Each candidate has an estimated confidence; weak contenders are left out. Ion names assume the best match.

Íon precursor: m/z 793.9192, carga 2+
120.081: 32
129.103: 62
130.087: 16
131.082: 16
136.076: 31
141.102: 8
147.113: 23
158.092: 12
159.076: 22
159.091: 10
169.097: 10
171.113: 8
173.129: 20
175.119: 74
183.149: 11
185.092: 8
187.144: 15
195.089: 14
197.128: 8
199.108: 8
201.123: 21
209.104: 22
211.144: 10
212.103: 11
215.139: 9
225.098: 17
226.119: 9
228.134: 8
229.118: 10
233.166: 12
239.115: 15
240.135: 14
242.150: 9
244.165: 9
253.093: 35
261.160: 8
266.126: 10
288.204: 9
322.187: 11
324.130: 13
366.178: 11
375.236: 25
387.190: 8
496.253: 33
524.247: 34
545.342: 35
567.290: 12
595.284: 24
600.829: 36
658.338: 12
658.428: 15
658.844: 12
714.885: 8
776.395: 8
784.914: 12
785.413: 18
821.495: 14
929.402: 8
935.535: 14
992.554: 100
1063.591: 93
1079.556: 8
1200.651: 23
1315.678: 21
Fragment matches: 992.554: y9, 1063.591: y10, 175.119: y1, 600.829: y11++, 253.093: DH internal, 545.342: y5, 524.247: b5, 496.253: a5, 136.076: imm. Y, 375.236: y3, 595.284: b6, 1200.651: y11, 159.076: b2, 209.104: HA internal, 201.123: IS internal, 1315.678: y12, 173.129: IS-CO internal, 785.413: parent-NH3++, 225.098: DH-CO internal, 131.082: a2, 658.428: y6, 821.495: y7, 935.535: y8, 324.130: DHA internal, 567.290: a6, 658.844: y12++ M+1, 158.092: y1-NH3, 658.338: y12++, 784.914: parent-H2O++, 366.178: IDH internal, 229.118: ID internal, 266.126: HAG internal, 244.165: a3, 288.204: y2, 387.190: b4, 714.885: y13++, 171.113: IG internal
Putative peptide: SAIDHAGNYIGISLR - 99%
PTMs: none
Monoisotopic mass: 1585.8213 Da
Cleavages seen: 12 of 14
Source protein: DnaJ homolog subfamily C member 13 (DNAJC13, O75165)
Position in protein: 193-207
Measured neutral mass: 1585.824 Da

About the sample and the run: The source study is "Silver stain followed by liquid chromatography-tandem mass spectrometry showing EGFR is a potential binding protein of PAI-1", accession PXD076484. Sample: Homo sapiens. Conditions of this sample: strain: Panc-1; material: pancreatic ductal adenocarcinoma cells; treatment: pull-down with bait Flag-PAI-1; extract: anti-Flag immunoprecipitate. The enzyme used for digestion was trypsin. For these measurements the instrument was Q Exactive Plus and fragmentation was done by HCD.